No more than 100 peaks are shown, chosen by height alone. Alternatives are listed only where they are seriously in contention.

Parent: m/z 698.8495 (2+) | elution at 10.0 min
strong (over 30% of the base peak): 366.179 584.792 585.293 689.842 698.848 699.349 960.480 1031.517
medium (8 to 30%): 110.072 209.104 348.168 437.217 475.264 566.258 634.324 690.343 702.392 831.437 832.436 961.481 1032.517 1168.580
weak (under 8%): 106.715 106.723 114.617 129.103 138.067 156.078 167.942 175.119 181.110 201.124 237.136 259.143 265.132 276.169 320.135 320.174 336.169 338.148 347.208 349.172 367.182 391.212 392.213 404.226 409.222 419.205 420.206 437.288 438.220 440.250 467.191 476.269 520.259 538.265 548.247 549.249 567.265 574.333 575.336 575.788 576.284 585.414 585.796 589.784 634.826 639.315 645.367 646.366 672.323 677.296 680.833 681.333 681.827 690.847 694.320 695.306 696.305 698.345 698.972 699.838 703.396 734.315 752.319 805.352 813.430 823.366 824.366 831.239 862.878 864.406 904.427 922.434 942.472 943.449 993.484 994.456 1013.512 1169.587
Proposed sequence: EVHAEEGAVAGATR (prob. 99%)
Calculated monoisotopic mass: 1395.6743 Da
Error: +7.3 ppm
Cleavages seen: 13 of 13
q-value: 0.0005
Fragment assignments:
584.792  y12^2
698.848  prec^2
1031.517  y11
960.480  y10
699.349  prec^2 iso1
689.842  prec-18^2
585.293  y12^2 iso1
366.179  b3
702.392  y8
831.437  y9
110.072  immonium H
690.343  prec-18^2 iso1
1032.517  y11 iso1
348.168  b3-18
961.481  y10 iso1
437.217  b4
209.104  HA internal
634.324  y13^2
475.264  y5
566.258  b5
832.436  y9 iso1
1168.580  y12
419.205  b4-18
575.788  y12-18^2
574.333  y6
201.124  a2
548.247  b5-18
703.396  y8 iso1
695.306  b6
677.296  b6-18
645.367  y7
175.119  y1
404.226  y4
942.472  y10-18
1169.587  y12 iso1
823.366  b8
922.434  b9
338.148  HAE internal
634.826  y13^2 iso1
367.182  b3 iso1
237.136  VH internal
805.352  b8-18
467.191  HAEE internal
409.222  a4
259.143  y2-17
320.135  HAE-18 internal
734.315  b7-18
567.265  b5 iso1
181.110  HA-28 internal
904.427  b9-18
349.172  b3-18 iso1
690.847  prec-18^2 iso2
438.220  b4 iso1
585.796  y12^2 iso2
276.169  y2
824.366  b8 iso1
696.305  b6 iso1
1013.512  y11-18
476.269  y5 iso1
420.206  b4-18 iso1
813.430  y9-18
646.366  y7 iso1
538.265  a5
549.249  b5-18 iso1
752.319  b7
575.336  y6 iso1
943.449  y10-17
347.208  y3

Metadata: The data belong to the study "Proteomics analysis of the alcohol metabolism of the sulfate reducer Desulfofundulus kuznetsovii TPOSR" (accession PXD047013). Material from Desulfofundulus sp. TPOSR was analysed. Protein cleavage by trypsin. The spectra come from Orbitrap Exploris 480, and fragmentation was by HCD.